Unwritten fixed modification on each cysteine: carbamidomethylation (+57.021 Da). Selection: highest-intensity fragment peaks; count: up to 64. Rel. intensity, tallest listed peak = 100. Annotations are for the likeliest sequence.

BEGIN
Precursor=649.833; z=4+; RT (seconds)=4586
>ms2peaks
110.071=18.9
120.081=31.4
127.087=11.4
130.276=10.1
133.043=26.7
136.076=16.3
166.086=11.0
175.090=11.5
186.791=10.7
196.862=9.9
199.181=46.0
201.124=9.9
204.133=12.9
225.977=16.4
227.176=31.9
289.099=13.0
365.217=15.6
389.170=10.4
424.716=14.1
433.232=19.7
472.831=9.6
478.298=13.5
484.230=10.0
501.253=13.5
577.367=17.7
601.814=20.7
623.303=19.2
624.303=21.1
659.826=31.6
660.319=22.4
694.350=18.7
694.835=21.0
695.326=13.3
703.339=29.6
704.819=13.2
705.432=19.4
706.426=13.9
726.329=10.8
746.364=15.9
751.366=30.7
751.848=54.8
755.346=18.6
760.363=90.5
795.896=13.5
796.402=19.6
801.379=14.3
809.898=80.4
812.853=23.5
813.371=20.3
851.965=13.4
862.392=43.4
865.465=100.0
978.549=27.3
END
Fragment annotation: y3 (365.217); y4 (478.298); y5 (577.367); y6 (705.432); y7 (865.465); y7(2+) (433.232); y8 (978.549); b11(2+) (624.303); b12(2+) (659.826); b13(2+) (703.339); b14(2+) (760.363); b15(2+) (809.898); y2-NH3 (201.124); y7-NH3(2+) (424.716); b13-NH3(2+) (694.835); b14-H2O(2+) (751.366); b14-NH3(2+) (751.848); b15-NH3(2+) (801.379); a2 (175.090); LL-CO internal (199.181); LL internal (227.176); CQ internal (289.099); VICQ internal (501.253); imm H (110.071); imm F (120.081); imm C(cam) (133.043)
First choice: AMDPHLLFHNAASNVICQVLFAK
Estimated probability: 0.90
Modifications: only the fixed ones; Chemical formula: C117H182N32O31S2; Theoretical neutral mass: 2595.3090 Da; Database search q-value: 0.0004; Neutral mass: 2595.303 Da

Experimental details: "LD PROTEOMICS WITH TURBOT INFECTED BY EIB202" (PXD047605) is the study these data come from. The sample was prepared from Scophthalmus maximus. The sample: material: liver lipid droplets; time: 48 hours post-injection; treatment: PBS injection (control). For digestion, trypsin was used. MS/MS on Q Exactive HF, fragmentation by HCD.